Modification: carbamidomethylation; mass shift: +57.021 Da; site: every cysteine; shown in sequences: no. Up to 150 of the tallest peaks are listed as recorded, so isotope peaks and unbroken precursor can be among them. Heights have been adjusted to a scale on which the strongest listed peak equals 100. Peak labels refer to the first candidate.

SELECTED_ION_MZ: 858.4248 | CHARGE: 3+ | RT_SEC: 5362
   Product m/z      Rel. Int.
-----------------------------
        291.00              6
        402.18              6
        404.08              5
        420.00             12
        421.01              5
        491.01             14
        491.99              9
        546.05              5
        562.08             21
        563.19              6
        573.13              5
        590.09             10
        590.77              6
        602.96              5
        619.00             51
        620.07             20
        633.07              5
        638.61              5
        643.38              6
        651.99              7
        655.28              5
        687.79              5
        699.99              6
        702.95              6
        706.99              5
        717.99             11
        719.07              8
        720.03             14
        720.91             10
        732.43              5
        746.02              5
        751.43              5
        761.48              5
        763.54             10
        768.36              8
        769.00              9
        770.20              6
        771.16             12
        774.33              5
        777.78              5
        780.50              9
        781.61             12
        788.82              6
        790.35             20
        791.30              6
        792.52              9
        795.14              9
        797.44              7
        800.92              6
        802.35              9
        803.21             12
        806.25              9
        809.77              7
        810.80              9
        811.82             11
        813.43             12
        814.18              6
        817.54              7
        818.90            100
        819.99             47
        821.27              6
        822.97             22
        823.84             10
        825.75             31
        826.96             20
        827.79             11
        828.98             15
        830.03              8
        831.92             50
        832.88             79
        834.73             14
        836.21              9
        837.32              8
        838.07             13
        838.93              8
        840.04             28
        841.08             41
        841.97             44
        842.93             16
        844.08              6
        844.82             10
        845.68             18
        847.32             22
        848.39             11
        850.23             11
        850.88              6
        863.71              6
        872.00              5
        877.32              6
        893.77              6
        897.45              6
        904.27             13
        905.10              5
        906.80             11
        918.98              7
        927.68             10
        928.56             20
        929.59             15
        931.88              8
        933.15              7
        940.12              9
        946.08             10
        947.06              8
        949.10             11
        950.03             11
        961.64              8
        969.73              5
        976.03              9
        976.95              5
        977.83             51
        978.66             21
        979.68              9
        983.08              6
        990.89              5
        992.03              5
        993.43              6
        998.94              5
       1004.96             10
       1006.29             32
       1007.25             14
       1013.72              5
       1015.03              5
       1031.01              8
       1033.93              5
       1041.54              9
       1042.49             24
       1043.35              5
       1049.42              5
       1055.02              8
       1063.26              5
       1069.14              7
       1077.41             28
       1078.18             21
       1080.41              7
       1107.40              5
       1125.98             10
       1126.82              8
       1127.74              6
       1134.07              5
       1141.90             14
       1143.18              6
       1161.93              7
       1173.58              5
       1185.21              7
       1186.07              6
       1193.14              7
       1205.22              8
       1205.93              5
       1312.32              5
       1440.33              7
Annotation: 291.00 is y3+, 420.00 is y4+, 491.01 is y5+, 546.05 is b5+, 562.08 is y6+, 563.19 is y6+ isotope, 619.00 is y7+, 620.07 is y7+ isotope, 790.35 is b15-H2O++, 847.32 is y9+, 928.56 is b17++, 977.83 is b18++, 1006.29 is b19++, 1077.41 is b21++, 1141.90 is b22++
Candidate: FLGEVFANAPFFVSAEEVGAAESGK
Assignment confidence: good
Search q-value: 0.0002

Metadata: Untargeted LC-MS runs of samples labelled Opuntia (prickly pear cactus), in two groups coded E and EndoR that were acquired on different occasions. Digestion of the proteins employed trypsin. Fragmentation method: CID. Expect fragment mass errors of up to 0.5 m/z.